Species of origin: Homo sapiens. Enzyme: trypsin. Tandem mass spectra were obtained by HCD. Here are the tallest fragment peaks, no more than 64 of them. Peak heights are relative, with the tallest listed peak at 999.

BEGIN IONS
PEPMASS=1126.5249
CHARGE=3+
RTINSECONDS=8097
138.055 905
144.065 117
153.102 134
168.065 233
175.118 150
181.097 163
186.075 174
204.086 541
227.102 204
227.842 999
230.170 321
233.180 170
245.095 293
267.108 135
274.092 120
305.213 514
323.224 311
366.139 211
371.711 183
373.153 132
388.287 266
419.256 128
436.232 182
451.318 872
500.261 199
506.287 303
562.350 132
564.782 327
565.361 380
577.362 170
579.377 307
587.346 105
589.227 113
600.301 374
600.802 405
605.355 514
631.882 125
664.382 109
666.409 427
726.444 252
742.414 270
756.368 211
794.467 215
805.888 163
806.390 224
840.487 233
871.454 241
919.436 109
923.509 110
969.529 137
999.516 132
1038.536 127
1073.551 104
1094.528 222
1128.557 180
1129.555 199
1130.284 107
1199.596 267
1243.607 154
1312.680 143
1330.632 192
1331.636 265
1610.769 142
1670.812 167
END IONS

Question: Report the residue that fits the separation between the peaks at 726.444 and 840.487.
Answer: The interval measures 114.043 and matches asparagine (N), residue mass 114.043.

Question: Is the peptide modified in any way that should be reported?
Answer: Yes, the peptide carries a TMTpro tag on the N-terminus, phosphorylation on S11, carbamidomethylation on C18 and a TMTpro tag on K23.

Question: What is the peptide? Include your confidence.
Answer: [TMTpro]-NSVHEQEAINS[Phospho]DPELSNC[Carbamidomethyl]ENFQK[TMTpro]
Match confidence: 0.99

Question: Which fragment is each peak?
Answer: [(451.318, "y1"), (305.213, "tag ion"), (605.355, "b3"), (600.802, "b8++ 13C"), (600.301, "b8++"), (564.782, "b7++"), (579.377, "y2"), (506.287, "b2"), (742.414, "b4"), (1199.596, "b8"), (1331.636, "y8 13C"), (726.444, "y3"), (871.454, "b5"), (840.487, "y4"), (806.390, "b12-H3PO4++ 13C"), (227.102, "PE internal"), (1129.555, "y6"), (500.261, "b6++"), (1330.632, "y8"), (371.711, "b4++"), (436.232, "b5++"), (1128.557, "b7"), (577.362, "a3"), (805.888, "b12-H3PO4++"), (1243.607, "y7"), (1312.680, "b9"), (1610.769, "b12-H3PO4"), (969.529, "y5"), (267.108, "HE internal"), (562.350, "y2-NH3"), (999.516, "b6"), (419.256, "b1"), (587.346, "b3-H2O")]

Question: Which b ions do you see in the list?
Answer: b1, b2, b3, b4, b5, b6, b7, b8 and b9.

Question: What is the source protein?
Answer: Spindle and kinetochore-associated protein 3 (SKA3, Q8IX90), residues 109 to 131.

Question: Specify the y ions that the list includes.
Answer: y1, y2, y3, y4, y5, y6, y7 and y8.